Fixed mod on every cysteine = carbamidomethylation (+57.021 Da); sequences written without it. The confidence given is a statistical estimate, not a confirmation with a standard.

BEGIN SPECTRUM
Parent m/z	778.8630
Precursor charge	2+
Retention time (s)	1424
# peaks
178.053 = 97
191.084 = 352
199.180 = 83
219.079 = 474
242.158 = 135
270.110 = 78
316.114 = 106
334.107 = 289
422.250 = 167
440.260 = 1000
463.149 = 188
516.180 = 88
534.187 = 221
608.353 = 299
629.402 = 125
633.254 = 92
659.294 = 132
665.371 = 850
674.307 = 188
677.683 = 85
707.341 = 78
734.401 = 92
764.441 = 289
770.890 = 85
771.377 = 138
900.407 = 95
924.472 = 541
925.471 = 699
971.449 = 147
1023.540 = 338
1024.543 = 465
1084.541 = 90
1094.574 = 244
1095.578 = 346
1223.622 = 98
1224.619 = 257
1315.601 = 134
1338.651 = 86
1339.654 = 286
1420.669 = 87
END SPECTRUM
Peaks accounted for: 242.158 [y2+ +SK[+8.0142]]; 440.260 [y4+ +PT]; 608.353 [y6+ +PA]; 665.371 [y7+ +G]; 764.441 [y8+ +V]; 924.472 [y9+ +C]; 1023.540 [y10+ +V]; 1094.574 [y11+ +A]; 1223.622 [y12+ +E]; 1338.651 [y13+ +D]; 219.079 [b2+ +M[+15.9949]A]; 334.107 [b3+ +D]; 463.149 [b4+ +E]; 534.187 [b5+ +A]; 633.254 [b6+ +V]; 422.250 [y4-H2O+]; 270.110 [b3-CH4SO+]; 516.180 [b5-H2O+]; 191.084 [a2+]; 316.114 [int(ADE)]
Leading candidate: M[+15.9949]ADEAVCVGPAPTSK[+8.0142] (prob. 0.99)
Elemental formula: C57[13C]6H105N15[15N]2O24S2 | Precursor mass error: +0.8 ppm | Cleavages seen: 10 of 14 | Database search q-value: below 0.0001 | Order not fixed by the main ion series: M1-A2, P10-A11, P12-T13, S14-K15

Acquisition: The biological material was derived from Homo sapiens. Sample details: strain: PC-3; material: cells; extract: streptavidin pull-down of APEX-biotinylated proteins; silac mix: light empty-vector APEX control and heavy APEX-G3BP1. The proteins underwent trypsin digestion. These are HCD spectra acquired on Orbitrap Fusion Lumos.